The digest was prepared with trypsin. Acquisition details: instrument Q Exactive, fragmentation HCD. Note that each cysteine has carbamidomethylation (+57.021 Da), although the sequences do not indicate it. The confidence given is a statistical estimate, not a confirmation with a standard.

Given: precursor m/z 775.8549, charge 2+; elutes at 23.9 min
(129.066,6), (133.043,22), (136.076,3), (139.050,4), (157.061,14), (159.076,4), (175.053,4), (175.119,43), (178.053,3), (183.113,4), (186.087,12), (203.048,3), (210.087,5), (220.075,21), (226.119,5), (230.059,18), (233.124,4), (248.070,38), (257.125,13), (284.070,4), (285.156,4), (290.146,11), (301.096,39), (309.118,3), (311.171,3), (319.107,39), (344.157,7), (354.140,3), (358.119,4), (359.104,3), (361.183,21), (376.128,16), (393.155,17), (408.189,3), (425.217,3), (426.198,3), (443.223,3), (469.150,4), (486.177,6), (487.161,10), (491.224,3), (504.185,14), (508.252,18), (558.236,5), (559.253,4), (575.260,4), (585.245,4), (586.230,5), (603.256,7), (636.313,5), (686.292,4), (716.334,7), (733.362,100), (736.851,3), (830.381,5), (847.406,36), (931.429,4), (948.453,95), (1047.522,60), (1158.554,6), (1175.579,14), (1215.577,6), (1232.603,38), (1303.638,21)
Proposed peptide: CSAGQVTNPQFADR
ID confidence: 0.99
Not ruled out: none found
Formula: C63H99N21O23S; Calculated mass: 1549.6943 Da; Precursor error: +0.6 ppm; Order taken from the database: C1-S2
Fragment annotation: {"175.119": "y1", "290.146": "y2", "361.183": "y3", "508.252": "y4", "636.313": "y5", "733.362": "y6", "847.406": "y7", "948.453": "y8", "1047.522": "y9", "1175.579": "y10", "1232.603": "y11", "1303.638": "y12", "248.070": "b2", "319.107": "b3", "376.128": "b4", "504.185": "b5", "603.256": "b6", "344.157": "y3-NH3", "491.224": "y4-NH3", "716.334": "y6-NH3", "830.381": "y7-NH3", "931.429": "y8-NH3", "1158.554": "y10-NH3", "1215.577": "y11-NH3", "230.059": "b2-H2O", "301.096": "b3-H2O", "358.119": "b4-H2O", "486.177": "b5-H2O", "487.161": "b5-NH3", "585.245": "b6-H2O", "586.230": "b6-NH3", "686.292": "b7-H2O", "133.043": "a1", "220.075": "a2", "575.260": "a6", "129.066": "internal-AG", "159.076": "internal-SA", "186.087": "internal-GQ", "226.119": "internal-PQ", "257.125": "internal-AGQ", "285.156": "internal-GQV", "443.223": "internal-QVTN", "559.253": "internal-PQFAD"}